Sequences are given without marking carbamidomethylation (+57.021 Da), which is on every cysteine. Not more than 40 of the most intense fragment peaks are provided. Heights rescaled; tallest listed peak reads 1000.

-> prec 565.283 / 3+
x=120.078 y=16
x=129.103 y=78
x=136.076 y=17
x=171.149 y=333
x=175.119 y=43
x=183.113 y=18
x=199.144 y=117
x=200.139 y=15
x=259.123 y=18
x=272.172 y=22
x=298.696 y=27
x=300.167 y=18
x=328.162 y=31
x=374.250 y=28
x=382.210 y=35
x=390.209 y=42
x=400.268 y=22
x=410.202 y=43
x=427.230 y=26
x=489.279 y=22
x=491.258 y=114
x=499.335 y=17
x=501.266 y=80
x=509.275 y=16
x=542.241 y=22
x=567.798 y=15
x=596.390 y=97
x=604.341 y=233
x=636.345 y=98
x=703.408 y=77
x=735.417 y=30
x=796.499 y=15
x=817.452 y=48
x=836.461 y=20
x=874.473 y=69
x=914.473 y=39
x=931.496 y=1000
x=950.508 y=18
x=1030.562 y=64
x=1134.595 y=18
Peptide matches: {"QVAM[+15.9949]NPSNTVFDAKR": "fairly confident"}
Calculated mass: 1692.8254 Da; Intensity explained: 12%; Bond coverage: 8 of 14; From protein: Heat shock protein 70 (SMACR_08900, A0A8S8ZGZ7); Taxon: Sordaria macrospora; Peptide ends: one end was not made by the enzyme
Peak labels: immonium F (120.078); y1 (175.119); a2 (200.139); y3 (374.250); b4-CH4SO (382.210); y4 (489.279); b5-H2O (542.241); y10²⁺ (567.798); y5 (636.345); y6 (735.417); y7 (836.461); y8 (950.508); y10 (1134.595)

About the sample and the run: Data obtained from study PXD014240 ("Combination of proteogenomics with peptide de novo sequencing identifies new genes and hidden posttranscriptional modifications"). The sample comes from Sordaria macrospora. The enzyme used for digestion was trypsin.